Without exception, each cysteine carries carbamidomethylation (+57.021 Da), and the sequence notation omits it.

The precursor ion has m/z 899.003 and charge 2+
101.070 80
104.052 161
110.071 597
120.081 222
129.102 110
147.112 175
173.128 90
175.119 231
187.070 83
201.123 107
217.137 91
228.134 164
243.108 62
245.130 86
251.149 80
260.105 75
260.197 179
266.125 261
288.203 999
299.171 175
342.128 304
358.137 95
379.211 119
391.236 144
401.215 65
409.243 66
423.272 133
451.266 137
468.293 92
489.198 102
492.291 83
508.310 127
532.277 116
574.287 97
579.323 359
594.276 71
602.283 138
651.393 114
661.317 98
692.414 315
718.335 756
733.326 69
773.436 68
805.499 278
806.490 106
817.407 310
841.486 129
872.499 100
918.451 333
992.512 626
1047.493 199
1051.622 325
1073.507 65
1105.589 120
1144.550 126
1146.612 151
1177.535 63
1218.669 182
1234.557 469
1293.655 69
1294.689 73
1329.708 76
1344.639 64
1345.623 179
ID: SLLHQLLPEDFLMLK (99%)
PTMs: none
Molecular formula: C84H137N19O22S
Monoisotopic mass: 1795.9906 Da
Matched intensity: 44%
Cleavages seen: 9 of 14
Measured neutral mass: 1795.991 Da
Order taken from the database: S1-L2, L3-H4, P8-D10, F11-L12
Assigned peaks:
mz,ion
101.07,imm Q
104.05,imm M
110.07,imm H
120.08,imm F
129.10,y1-H2O
147.11,y1
173.13,a2
201.12,b2
260.20,y2
342.13,internal-PED
379.21,internal-LHQ
391.24,y3
423.27,a4
451.27,b4
489.20,internal-PEDF
492.29,internal-LLHQ
579.32,b5
602.28,internal-PEDFL
651.39,y5
692.41,b6
733.33,internal-PEDFLM
805.50,b7
992.51,y8
1105.59,y9
1146.61,b10
1218.67,y10
1329.71,y11-NH3

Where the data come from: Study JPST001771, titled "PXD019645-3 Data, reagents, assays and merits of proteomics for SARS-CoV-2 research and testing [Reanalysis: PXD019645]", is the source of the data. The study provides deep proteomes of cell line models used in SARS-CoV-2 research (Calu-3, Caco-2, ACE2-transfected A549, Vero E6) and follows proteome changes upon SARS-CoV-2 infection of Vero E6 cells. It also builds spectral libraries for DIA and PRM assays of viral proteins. Sample conditions: material: cells. Enzyme: trypsin. The instrument was Orbitrap Fusion Lumos.